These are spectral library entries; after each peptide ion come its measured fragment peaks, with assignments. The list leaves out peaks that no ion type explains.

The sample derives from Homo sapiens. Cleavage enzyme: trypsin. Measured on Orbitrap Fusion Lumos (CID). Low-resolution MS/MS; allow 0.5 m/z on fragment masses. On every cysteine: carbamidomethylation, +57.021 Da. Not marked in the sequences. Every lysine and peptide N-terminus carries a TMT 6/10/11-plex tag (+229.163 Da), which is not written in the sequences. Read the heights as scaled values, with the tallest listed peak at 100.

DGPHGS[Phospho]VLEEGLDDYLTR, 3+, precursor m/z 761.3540
381.71|41 "b6-H3PO4++"
431.33|58 "b7-H3PO4++"
487.70|21 "b8-H3PO4++"
552.20|51 "y4+"
601.17|49 "b9++"
616.89|28 "b10-H3PO4++"
636.25|23 "b4+"
645.15|31 "b11-H3PO4++"
693.27|14 "b5+"
694.28|29 "b11++"
712.25|100 "y12++"
782.23|26 "y6+"
952.29|37 "y8+"
1081.39|32 "y9+"
1210.54|20 "y10+"
How sure: confident, 99%